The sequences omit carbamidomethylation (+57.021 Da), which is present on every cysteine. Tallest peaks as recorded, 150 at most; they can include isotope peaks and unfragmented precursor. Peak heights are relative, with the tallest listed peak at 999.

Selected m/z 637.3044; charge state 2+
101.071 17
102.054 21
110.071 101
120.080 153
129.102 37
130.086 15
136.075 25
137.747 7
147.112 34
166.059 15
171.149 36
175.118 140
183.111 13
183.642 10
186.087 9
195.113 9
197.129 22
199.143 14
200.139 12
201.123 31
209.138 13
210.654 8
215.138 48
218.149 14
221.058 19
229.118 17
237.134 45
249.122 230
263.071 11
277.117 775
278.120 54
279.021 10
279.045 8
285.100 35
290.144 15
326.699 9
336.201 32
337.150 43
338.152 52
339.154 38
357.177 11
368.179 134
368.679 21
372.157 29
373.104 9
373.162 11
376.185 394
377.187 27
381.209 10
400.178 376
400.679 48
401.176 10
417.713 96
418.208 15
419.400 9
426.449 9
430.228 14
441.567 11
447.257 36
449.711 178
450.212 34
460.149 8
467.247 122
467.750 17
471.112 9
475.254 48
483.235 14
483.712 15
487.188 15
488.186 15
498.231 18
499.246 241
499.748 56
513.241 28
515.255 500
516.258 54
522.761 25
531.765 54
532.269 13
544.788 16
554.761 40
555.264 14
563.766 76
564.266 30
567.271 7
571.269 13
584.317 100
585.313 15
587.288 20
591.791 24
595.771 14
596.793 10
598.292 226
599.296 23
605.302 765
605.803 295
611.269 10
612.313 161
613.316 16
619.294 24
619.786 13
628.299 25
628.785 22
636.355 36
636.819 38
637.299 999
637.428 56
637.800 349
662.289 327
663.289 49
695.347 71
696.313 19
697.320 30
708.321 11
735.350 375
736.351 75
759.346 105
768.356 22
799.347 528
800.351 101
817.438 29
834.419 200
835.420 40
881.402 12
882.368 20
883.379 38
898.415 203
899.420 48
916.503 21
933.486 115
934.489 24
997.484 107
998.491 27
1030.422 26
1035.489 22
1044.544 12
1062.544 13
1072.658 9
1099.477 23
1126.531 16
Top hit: FEVVHM[Oxidation]PQDR - 0.99
Modifications: oxidation on M6
Monoisotopic mass: 1272.5921 Da
Bonds covered: 8 of 9
Source protein: UDP-glucuronosyltransferase 2A3 (UGT2A3, Q6UWM9)
Protein positions: 74-83
Organism: Homo sapiens
Order not shown by the fragments: P7-Q8
Matched peaks:
  101.07 immonium Q
  102.05 immonium E
  110.07 immonium H
  120.08 immonium F
  171.15 internal-VV-CO
  175.12 y(1)
  199.14 internal-VV
  201.12 internal-EV-CO
  209.14 internal-VH-CO
  229.12 internal-EV
  237.13 internal-VH
  249.12 a(2)
  277.12 b(2)
  278.12 b(2) iso1
  285.10 internal-HM[Oxidation]
  290.14 y(2)
  336.20 internal-VVH
  368.18 y(6)-CH4SO++
  368.68 y(6)-CH4SO++ iso1
  376.19 b(3)
  377.19 b(3) iso1
  400.18 y(6)++
  400.68 y(6)++ iso1
  417.71 y(7)-CH4SO++
  447.26 a(4)
  449.71 y(7)++
  450.21 y(7)++ iso1
  467.25 y(8)-CH4SO++
  467.75 y(8)-CH4SO++ iso1
  475.25 b(4)
  483.24 internal-VVHM[Oxidation]
  498.23 y(4)-NH3
  499.25 y(8)++
  499.75 y(8)++ iso1
  515.26 y(4)
  516.26 y(4) iso1
  531.77 y(9)-CH4SO++
  532.27 y(9)-CH4SO++ iso1
  554.76 y(9)-H2O++
  555.26 y(9)-H2O++ iso1
  563.77 y(9)++
  564.27 y(9)++ iso1
  584.32 a(5)
  598.29 y(5)-CH4SO
  599.30 y(5)-CH4SO iso1
  605.30 precursor-CH4SO++
  605.80 precursor-CH4SO++ iso1
  612.31 b(5)
  613.32 b(5) iso1
  628.30 precursor-H2O++
  628.79 precursor-NH3++
  637.30 precursor++
  637.80 precursor++ iso1
  662.29 y(5)
  663.29 y(5) iso1
  695.35 b(6)-CH4SO
  735.35 y(6)-CH4SO
  736.35 y(6)-CH4SO iso1
  759.35 b(6)
  799.35 y(6)
  800.35 y(6) iso1
  834.42 y(7)-CH4SO
  835.42 y(7)-CH4SO iso1
  898.42 y(7)
  899.42 y(7) iso1
  933.49 y(8)-CH4SO
  934.49 y(8)-CH4SO iso1
  997.48 y(8)
  998.49 y(8) iso1
  1035.49 b(9)-CH4SO
  1099.48 b(9)
  1126.53 y(9)

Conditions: Sample species: Homo sapiens. Cleavage enzyme: trypsin. Tandem mass spectra were obtained by HCD.